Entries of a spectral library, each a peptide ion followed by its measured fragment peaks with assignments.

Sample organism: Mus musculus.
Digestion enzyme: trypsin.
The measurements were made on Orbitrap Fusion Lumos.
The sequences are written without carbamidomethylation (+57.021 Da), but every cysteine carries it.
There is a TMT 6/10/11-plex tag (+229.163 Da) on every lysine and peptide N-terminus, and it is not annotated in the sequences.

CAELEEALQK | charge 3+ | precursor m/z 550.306
120.0810 999
136.0760 181
141.0662 53
155.0819 36
157.1337 37
159.0920 42
169.1338 145
173.1499 64
175.1193 125
176.1597 55
177.1024 49
179.1710 24
186.1535 26
196.1448 605
197.1288 534
198.1241 23
201.0872 36
205.0974 106
211.1805 26
214.1553 852
221.0845 59
224.1398 195
225.0434 58
225.1237 41
227.1027 29
230.1706 602 cleaved tag
239.0952 84
239.1752 34
242.1503 147
243.1335 30
244.1579 27 y2-17^2
247.1975 23
248.1813 47
251.1033 44
252.0982 26
267.1710 28
284.1243 25
313.2437 32
320.1248 139
330.2715 23
338.1831 28
343.2541 27
359.2490 23 y1-17
371.2090 51
372.1931 50
375.2007 27
376.2765 965 y1
381.1419 55
389.2188 23
390.2000 28 b1
416.7075 23
428.2294 29
429.2653 23
431.2459 23
447.3135 72
458.2812 34
473.3300 35
473.7166 25
486.2679 95
487.3079 66 y2-17
489.3600 80
504.3355 196 y2
505.2951 36
539.3400 951
541.2981 51
543.2571 53
544.3315 35
558.3097 69
562.2875 25 a3
571.3665 29
572.2903 23
573.3484 28
575.2792 35
586.3415 27
588.4310 43
590.2816 241 b3
591.3672 27
617.4198 58 y3
619.3322 27
629.3464 103
640.3663 39
654.3669 278
668.3619 31
688.3641 36
688.4567 35 y4
693.3774 54
700.4085 38
703.3661 134 b4
711.3887 699
717.3991 27
769.4301 45
776.3809 33
782.4658 24
813.4958 23
832.4088 163 b5
840.4439 34
858.4568 773
961.4506 92 b6
971.5401 36
1032.4957 33 b7
How sure: 99%